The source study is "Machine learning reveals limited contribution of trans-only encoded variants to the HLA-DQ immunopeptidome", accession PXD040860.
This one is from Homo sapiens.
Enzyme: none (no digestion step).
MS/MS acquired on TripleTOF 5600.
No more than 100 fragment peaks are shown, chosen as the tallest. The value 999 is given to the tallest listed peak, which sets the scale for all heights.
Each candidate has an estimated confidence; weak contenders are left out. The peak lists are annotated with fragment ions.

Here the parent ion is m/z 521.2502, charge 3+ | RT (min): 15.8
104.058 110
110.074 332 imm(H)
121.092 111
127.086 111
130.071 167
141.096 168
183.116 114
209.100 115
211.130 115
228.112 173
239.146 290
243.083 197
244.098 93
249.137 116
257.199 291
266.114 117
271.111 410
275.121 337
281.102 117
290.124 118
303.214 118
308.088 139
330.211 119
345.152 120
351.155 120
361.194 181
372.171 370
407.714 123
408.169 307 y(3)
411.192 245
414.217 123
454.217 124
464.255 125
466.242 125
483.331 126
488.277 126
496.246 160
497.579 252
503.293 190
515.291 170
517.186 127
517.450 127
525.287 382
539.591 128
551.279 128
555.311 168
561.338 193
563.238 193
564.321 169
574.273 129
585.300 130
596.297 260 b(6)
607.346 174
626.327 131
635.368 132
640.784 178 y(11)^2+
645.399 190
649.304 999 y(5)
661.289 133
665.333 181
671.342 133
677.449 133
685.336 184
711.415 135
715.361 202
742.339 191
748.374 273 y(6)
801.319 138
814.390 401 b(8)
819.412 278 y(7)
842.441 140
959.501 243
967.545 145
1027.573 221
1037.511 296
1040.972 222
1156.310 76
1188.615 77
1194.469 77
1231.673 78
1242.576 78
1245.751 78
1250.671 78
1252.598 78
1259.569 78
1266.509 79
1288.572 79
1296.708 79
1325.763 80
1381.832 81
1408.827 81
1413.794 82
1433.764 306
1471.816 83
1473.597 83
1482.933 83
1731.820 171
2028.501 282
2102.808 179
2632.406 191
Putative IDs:
1. APLNEAM(ox)AVLQHHD [90%]
PTMs: oxidation on M7
Chemical formula: C66H104N20O22S
Theoretical neutral mass: 1560.7355 Da
Precursor error: -4.3 ppm
Explained intensity: 18%
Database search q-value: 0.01
Protein match: Lysosomal alpha-mannosidase (MAN2B1, O00754)
Taxon: Homo sapiens
Stretches of unproven order: A1-L3, N4-A6, L10-Q11, H12-D14